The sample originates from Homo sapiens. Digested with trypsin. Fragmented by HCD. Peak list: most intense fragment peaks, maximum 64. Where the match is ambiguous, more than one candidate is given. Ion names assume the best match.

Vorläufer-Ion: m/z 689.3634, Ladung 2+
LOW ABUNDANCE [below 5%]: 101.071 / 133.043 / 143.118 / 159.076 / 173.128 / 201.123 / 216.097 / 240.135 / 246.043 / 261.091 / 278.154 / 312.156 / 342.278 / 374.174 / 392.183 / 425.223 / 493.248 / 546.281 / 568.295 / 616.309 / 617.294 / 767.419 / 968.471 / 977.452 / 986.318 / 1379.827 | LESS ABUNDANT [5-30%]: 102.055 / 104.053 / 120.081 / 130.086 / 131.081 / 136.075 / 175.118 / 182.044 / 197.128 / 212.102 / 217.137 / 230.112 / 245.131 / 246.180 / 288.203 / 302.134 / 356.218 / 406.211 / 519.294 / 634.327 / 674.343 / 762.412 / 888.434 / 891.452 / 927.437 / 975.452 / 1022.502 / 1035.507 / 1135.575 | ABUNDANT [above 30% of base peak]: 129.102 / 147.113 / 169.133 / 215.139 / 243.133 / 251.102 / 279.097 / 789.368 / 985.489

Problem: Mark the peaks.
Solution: 147.113 y1, 246.180 y2, 406.211 y3, 519.294 y4, 634.327 y5, 762.412 y6, 891.452 y7, 1022.502 y8, 1135.575 y9, 568.295 y9 2+, 243.133 b2, 356.218 b3, 129.102 y1-H2O, 130.086 y1-NH3, 617.294 y5-NH3, 215.139 a2, 374.174 internal ELM, 102.055 immonium E, 104.053 immonium M, 133.043 immonium C(cam)

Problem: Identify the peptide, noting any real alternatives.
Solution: LELMEKDLC(cam)VK
Chance of being right: 90%
Also possible: n/a

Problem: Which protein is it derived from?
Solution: FACT complex subunit SSRP1 (SSRP1, Q08945), residues 95 to 105.